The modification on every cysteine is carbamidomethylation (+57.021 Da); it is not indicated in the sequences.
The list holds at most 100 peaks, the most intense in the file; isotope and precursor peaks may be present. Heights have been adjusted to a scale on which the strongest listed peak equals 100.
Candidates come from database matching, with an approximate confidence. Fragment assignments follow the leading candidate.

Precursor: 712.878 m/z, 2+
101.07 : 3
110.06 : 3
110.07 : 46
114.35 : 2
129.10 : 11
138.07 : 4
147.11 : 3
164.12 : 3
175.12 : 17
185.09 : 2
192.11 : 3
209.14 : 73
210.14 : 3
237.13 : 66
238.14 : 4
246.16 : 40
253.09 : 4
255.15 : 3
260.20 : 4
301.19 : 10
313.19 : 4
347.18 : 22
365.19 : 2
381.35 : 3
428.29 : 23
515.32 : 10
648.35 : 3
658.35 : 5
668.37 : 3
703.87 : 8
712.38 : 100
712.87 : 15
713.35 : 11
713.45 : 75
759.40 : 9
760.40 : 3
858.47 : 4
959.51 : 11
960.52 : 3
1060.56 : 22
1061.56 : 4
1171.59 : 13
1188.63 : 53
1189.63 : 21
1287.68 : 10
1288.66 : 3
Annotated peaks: imm Q = 101.07, imm H = 110.07, y1 = 175.12, a2 = 209.14, a2 M+1 = 210.14, b2 = 237.13, b2 M+1 = 238.14, y2 = 246.16, b3-H2O = 347.18, b3 = 365.19, b6-H2O = 648.35, y6 = 658.35, precursor-H2O++ = 703.87, precursor++ = 712.87, y7 = 759.40, y7 M+1 = 760.40, y8 = 858.47, y9 = 959.51, y9 M+1 = 960.52, y10 = 1060.56, y10 M+1 = 1061.56, y11-NH3 = 1171.59, y11 = 1188.63, y11 M+1 = 1189.63, y12 = 1287.68
Ranking:
* HVQTTVTPVTDAR [0.99]
Mods: none | Calculated mass: 1423.7419 Da | Matched intensity: 62% | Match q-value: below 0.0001 | Source protein: histidine kinase (MXAN_4445, Q1D407) | Residues: 389-401 | Organism: Myxococcus xanthus | Neutral mass: 1423.741 Da | Order taken from the database: P8-D11

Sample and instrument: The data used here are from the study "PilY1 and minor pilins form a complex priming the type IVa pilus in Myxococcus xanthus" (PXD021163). The sample comes from Myxococcus xanthus DK 1622. Sample details: strain: DK1622 derivative. The digestion used trypsin. The instrument was Q Exactive.